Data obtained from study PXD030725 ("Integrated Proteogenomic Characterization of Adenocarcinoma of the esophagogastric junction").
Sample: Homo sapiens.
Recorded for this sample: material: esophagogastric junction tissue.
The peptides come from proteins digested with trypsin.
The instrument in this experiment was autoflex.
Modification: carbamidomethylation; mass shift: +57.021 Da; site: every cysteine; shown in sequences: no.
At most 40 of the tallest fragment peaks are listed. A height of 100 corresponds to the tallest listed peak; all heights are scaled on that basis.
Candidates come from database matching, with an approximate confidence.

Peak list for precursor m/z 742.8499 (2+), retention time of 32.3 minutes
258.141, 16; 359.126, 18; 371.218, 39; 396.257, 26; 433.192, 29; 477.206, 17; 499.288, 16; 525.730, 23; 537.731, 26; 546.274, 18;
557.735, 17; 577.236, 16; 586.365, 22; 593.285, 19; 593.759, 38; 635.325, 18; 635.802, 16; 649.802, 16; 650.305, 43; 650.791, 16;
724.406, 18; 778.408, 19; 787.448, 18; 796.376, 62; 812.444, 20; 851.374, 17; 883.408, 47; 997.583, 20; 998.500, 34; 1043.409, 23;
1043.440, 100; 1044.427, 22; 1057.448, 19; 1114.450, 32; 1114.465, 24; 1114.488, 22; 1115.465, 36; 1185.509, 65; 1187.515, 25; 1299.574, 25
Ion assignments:
| m/z | ion |
|---|---|
| 546.27 | y4 |
| 796.38 | y6 |
| 883.41 | y7 |
| 1043.44 | y8 |
| 1114.47 | y9 |
| 557.74 | y9^2 |
| 1185.51 | y10 |
| 649.80 | y11^2 |
What it could be:
1. SVLAACSSYFHSR (near certain, 99%)
Modifications: only the fixed ones; Error: -1.7 ppm; Intensity explained: 32%; From protein: Transcription regulator protein BACH1 (BACH1, O14867); Residues: 50-62; Neutral mass: 1483.685 Da